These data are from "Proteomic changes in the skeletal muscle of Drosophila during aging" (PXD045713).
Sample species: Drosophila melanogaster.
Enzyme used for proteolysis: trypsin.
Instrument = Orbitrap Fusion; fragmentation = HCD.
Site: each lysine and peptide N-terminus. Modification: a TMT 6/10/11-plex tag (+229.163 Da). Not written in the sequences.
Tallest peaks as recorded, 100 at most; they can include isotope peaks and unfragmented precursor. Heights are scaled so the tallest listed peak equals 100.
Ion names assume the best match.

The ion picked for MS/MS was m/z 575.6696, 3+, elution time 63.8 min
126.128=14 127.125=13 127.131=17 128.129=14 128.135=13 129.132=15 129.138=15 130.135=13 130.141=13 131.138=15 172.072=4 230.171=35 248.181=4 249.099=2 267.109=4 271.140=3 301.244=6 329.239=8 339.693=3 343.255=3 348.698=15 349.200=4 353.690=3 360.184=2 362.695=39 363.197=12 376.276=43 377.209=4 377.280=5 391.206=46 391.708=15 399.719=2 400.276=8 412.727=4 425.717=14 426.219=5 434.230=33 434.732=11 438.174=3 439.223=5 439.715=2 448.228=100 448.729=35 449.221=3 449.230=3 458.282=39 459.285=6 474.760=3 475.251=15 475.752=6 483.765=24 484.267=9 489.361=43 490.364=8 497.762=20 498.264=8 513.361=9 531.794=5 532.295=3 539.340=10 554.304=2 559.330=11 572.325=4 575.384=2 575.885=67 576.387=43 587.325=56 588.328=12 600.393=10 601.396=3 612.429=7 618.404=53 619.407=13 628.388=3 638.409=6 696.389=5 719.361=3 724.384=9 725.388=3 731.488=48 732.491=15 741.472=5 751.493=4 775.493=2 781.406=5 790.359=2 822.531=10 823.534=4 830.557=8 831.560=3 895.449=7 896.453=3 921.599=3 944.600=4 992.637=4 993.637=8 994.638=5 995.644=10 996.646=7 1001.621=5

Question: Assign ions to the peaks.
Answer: 376.276 (y1), 489.361 (y2), 618.404 (y3), 731.488 (y4), 830.557 (y5), 944.600 (y6), 1001.621 (y7), 343.255 (b1), 458.282 (b2), 587.325 (b3), 724.384 (b4), 362.695 (b4^2), 781.406 (b5), 391.206 (b5^2), 895.449 (b6), 448.228 (b6^2), 497.762 (b7^2), 554.304 (b8^2), 600.393 (y3-H2O), 353.690 (b4-H2O^2), 439.223 (b6-H2O^2), 439.715 (b6-NH3^2), 559.330 (a3), 696.389 (a4), 172.072 (internal GN), 249.099 (internal EH-H2O), 267.109 (internal EH), 271.140 (internal GNV), 438.174 (internal EHGN), 230.171 (whole tag), 126.128 (reporter), 127.125 (reporter), 127.131 (reporter), 128.129 (reporter), 128.135 (reporter), 129.132 (reporter), 129.138 (reporter), 130.135 (reporter), 130.141 (reporter), 131.138 (reporter), 363.197 (b4^2 13C), 377.280 (y1 13C), 391.708 (b5^2 13C), 448.729 (b6^2 13C), 449.230 (b6^2 13C2), 459.285 (b2 13C), 490.364 (y2 13C), 498.264 (b7^2 13C), 588.328 (b3 13C), 601.396 (y3-H2O 13C), 619.407 (y3 13C), 725.388 (b4 13C), 732.491 (y4 13C), 831.560 (y5 13C), 896.453 (b6 13C)

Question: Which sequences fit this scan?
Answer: LDEHGNVLELK
Assignment confidence: almost certain

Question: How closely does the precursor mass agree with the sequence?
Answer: Calculated m/z 575.6698 implies an error of -0.3 ppm.

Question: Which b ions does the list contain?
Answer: b1, b2, b3, b4, b5, b6, b7 and b8.

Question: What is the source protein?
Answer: Serine/threonine-protein kinase CG17528 (CG17528, Q7PLI7), residues 608 to 618.